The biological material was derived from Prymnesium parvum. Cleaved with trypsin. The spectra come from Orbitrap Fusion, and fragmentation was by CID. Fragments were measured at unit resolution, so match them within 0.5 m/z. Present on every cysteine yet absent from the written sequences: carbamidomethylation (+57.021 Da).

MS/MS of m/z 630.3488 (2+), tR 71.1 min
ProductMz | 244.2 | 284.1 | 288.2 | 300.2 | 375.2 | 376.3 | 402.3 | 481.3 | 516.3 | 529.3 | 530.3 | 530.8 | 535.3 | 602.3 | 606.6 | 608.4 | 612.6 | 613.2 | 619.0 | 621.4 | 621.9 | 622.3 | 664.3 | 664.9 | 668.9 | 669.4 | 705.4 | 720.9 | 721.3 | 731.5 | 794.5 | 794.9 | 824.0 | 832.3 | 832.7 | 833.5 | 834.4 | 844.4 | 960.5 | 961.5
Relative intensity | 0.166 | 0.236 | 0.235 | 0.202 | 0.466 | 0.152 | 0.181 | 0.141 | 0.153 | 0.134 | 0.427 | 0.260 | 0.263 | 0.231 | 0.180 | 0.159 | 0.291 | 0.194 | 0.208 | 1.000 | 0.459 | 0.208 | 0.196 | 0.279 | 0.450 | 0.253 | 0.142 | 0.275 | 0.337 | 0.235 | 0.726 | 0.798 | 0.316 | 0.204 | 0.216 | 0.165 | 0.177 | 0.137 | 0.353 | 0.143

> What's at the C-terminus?
R, that is, arginine.

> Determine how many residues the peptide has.
It has 11 residues.

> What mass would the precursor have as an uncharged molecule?
Subtract 1.00728 from the m/z and multiply the result by 2: 1258.683 Da.

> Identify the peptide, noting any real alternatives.
SLVQTENLSLR, confident, 99%

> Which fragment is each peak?
288.2 → y2
375.2 → y3
602.3 → y5
731.5 → y6
832.3 → y7
960.5 → y8
530.3 → y9²⁺
300.2 → b3
529.3 → b5
621.4 → precursor-H2O²⁺
376.3 → y3 M+1
961.5 → y8 M+1

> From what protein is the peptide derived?
Uncharacterized protein (AB1Y20_018587, A0AB34JS99), residues 159 to 169.

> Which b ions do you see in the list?
b3 and b5.